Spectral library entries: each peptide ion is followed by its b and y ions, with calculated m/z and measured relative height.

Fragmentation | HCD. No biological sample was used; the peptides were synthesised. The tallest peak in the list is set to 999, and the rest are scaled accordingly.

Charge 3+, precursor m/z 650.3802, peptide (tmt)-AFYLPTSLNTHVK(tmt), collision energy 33
301.21 80 b1+
306.71 280 y3++
357.23 110 y4++
376.28 999 y1+
414.25 90 y5++
448.28 110 b2+
470.79 60 y6++
475.34 619 y2+
514.31 50 y7++
611.34 330 b3+
612.40 320 y3+
613.36 130 y9++
713.45 160 y4+
724.42 829 b4+
737.90 70 b11++
787.43 40 b12++
827.49 170 y5+
922.52 110 b6+
940.58 40 y6+
1009.56 120 b7+
1027.61 40 y7+
1122.64 60 b8+
1225.71 60 y9+
1236.68 50 b9+
1337.73 40 b10+

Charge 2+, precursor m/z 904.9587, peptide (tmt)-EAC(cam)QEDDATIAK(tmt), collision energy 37
359.21 819 b1+
376.28 849 y1+
430.25 470 b2+
447.31 899 y2+
560.40 350 y3+
590.28 420 b3+
661.44 330 y4+
690.34 170 y10++
718.34 360 b4+
732.48 699 y5+
847.38 200 b5+
847.51 340 y6+
1077.44 999 b7+
1091.58 170 y8+
1148.47 350 b8+
1219.64 80 y9+
1249.52 420 b9+
1362.60 190 b10+
1379.67 110 y10+
1433.64 210 b11+
1450.70 180 y11+

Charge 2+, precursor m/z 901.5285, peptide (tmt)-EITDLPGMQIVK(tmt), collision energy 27
359.21 210 b1+
376.28 440 y1+
472.30 220 b2+
475.34 180 y2+
501.30 40 y7++
557.85 20 y8++
573.34 110 b3+
588.43 100 y3+
688.37 999 b4+
716.49 80 y4+
801.46 829 b5+
898.51 40 b6+
904.55 60 y6+
955.53 30 b7+
1001.60 739 y7+
1086.57 50 b8+
1114.69 410 y8+
1214.63 60 b9+
1229.71 60 y9+
1327.71 60 b10+
1330.76 90 y10+
1426.78 90 b11+

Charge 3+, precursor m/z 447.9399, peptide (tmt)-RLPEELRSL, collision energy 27
132.10 160 y1+
193.64 310 b1++
219.13 290 y2+
250.18 240 b2++
298.71 50 b3++
363.23 509 b4++
375.24 959 y3+
422.23 340 y7++
427.75 999 b5++
478.77 90 y8++
484.29 240 b6++
488.32 769 y4+
617.36 669 y5+
746.40 180 y6+
843.46 270 y7+

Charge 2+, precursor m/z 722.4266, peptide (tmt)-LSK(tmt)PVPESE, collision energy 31
235.09 40 y2+
343.25 140 b1+
430.29 50 b2+
442.80 40 b4++
461.19 450 y4+
492.34 999 b5++
540.86 30 b6++
605.38 669 b7++
648.90 280 b8++
657.31 80 y6+
787.54 240 b3+
884.60 60 b4+
983.67 460 b5+
1014.57 60 y7+
1101.60 190 y8+

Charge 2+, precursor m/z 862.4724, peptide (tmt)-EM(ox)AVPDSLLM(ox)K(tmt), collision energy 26
359.21 200 b1+
376.28 180 y1+
506.25 100 b2+
523.31 100 y2+
524.80 20 y7++
577.29 200 b3+
636.40 80 y3+
676.35 999 b4+
749.48 40 y4+
773.41 10 b5+
836.51 410 y5+
888.43 380 b6+
951.54 20 y6+
975.47 20 b7+
1048.59 919 y7+
1088.55 60 b8+
1147.66 80 y8+
1201.63 70 b9+
1218.70 60 y9+
1348.67 50 b10+
1365.73 40 y10+

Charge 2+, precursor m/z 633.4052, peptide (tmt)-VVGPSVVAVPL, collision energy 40
132.10 10 y1+
229.15 999 y2+
329.24 210 b1+
428.31 220 b2+
485.33 160 b3+
669.41 320 b5+
768.48 779 b6+
867.55 300 b7+
938.59 270 b8+
1037.66 20 b9+

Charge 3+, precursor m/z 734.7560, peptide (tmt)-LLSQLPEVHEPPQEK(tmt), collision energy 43
317.19 40 y3++
343.25 420 b1+
365.72 300 y4++
376.28 480 y1+
414.24 210 y5++
456.34 350 b2+
505.32 390 y2+
543.37 340 b3+
633.38 280 y3+
671.43 999 b4+
730.43 549 y4+
784.51 739 b5+
827.48 470 y5+
881.57 30 b6+
956.53 20 y6+
1010.61 250 b7+
1109.68 60 b8+

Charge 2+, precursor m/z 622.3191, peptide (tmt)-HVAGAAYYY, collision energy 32
182.08 100 y1+
297.68 180 b4++
333.20 500 b5++
345.14 170 y2+
367.23 130 b1+
368.72 360 b6++
450.25 10 b7++
466.30 140 b2+
537.33 100 b3+
594.36 120 b4+
665.39 410 b5+
736.43 999 b6+
899.49 450 b7+
1062.56 30 b8+

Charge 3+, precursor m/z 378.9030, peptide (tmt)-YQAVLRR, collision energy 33
175.12 999 y1+
222.66 60 y3++
272.19 60 y4++
307.71 90 y5++
331.22 100 y2+
371.74 250 y6++
393.23 460 b1+
444.30 330 y3+
480.80 280 b6++
521.29 889 b2+
543.37 80 y4+
592.33 859 b3+
614.41 80 y5+
691.40 240 b4+
742.47 60 y6+
804.48 100 b5+

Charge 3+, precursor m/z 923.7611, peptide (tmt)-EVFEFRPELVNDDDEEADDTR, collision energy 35
175.12 150 y1+
276.17 999 y2+
359.21 170 b1+
391.19 140 y3+
458.28 120 b2+
506.22 10 y4+
519.28 70 b6++
577.26 80 y5+
605.35 100 b3+
632.33 70 b8++
688.87 40 b9++
734.39 230 b4+
738.41 30 b10++
795.43 30 b11++
835.34 120 y7+
852.94 120 b12++
881.46 50 b5+
910.46 110 b13++
950.37 90 y8+
967.97 140 b14++
1018.45 60 y17++
1032.49 60 b15++
1037.56 20 b6+
1065.40 100 y9+
1097.01 50 b16++
1132.53 20 b17++
1156.50 20 y19++
1180.42 20 y10+
1190.04 50 b18++
1206.04 20 y20++
1247.56 120 b19++
1294.47 60 y11+
1298.08 20 b20++
1393.54 30 y12+
1506.62 20 y13+
1732.71 50 y15+